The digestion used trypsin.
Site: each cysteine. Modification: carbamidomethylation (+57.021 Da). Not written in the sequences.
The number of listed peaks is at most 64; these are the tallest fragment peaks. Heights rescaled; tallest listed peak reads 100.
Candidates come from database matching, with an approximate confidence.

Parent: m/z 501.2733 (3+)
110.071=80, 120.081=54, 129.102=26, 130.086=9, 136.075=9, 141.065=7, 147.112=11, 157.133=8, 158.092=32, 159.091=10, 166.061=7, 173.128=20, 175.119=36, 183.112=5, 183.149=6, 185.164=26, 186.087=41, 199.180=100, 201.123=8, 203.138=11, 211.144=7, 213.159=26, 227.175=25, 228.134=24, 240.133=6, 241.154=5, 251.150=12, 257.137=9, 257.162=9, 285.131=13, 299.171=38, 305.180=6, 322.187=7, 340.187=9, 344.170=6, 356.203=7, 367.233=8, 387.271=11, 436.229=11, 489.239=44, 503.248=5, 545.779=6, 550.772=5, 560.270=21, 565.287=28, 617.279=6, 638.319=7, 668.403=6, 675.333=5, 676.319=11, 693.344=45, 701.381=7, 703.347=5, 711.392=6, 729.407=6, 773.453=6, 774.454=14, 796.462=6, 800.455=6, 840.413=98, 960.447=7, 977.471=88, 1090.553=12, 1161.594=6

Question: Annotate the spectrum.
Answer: 175.119 [y(1)], 565.287 [y(4)], 693.344 [y(5)], 840.413 [y(6)], 977.471 [y(7)], 489.239 [y(7)^2], 1090.553 [y(8)], 545.779 [y(8)^2], 1161.594 [y(9)], 638.319 [y(10)^2], 227.175 [b(2)], 158.092 [y(1)-NH3], 344.170 [y(2)-NH3], 676.319 [y(5)-NH3], 960.447 [y(7)-NH3], 199.180 [a(2)], 186.087 [NA internal], 228.134 [LN internal], 251.150 [IH internal], 299.171 [LNA internal], 322.187 [AIH internal], 436.229 [NAIH internal], 110.071 [imm. H], 120.081 [imm. F], 159.091 [imm. W]

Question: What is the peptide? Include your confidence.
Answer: LLNAIHFQGFWR
Assignment confidence: 0.99
Lower-ranked matches: n/a

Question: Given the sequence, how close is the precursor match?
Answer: Since the calculated m/z is 501.2736, the error works out to -0.6 ppm.

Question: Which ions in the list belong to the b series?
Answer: b2.

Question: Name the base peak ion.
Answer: For m/z 199.180, the assignment is a(2): the first 2 residues (LL), charge 1+, minus CO.

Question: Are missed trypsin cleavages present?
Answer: Zero.